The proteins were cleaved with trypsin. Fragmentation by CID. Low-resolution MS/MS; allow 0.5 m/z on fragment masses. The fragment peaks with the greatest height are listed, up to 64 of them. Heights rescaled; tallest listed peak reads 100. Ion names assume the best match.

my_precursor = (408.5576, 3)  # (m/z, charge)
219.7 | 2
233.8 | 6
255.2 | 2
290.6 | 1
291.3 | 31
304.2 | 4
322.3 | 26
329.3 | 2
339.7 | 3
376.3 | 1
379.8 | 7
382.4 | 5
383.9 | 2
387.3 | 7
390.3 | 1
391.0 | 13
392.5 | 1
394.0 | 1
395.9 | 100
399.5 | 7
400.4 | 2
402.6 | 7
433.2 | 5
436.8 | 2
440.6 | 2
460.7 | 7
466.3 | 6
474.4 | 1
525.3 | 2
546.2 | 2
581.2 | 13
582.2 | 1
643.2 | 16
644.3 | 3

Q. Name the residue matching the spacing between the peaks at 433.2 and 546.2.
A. Observed difference: 113.0. Matching residue: leucine or isoleucine (L/I). Residue mass: 113.1.

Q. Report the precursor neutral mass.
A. By the relation M = (m/z − 1.00728) × 3, M is 1222.651 Da.

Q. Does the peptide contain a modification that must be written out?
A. Yes, it carries a TMT 6/10/11-plex tag on the N-terminus.

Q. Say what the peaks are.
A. y2 = 304.2; y3 = 433.2; y4 = 546.2; y5 = 643.2; y5++ = 322.3; y6++ = 379.8; b2 = 466.3; b3 = 581.2; b3++ = 291.3; b4++ = 339.7; b5++ = 395.9; b6++ = 460.7; b5-H2O++ = 387.3; b3 13C = 582.2; y5 13C = 644.3

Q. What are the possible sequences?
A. (tmt)-VHDPLEER
Confidence in the match: high

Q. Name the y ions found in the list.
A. y2, y3, y4, y5 and y6.

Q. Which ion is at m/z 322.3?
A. At m/z 322.3 the ion is y5++, which denotes the last 5 residues (PLEER), charge 2+.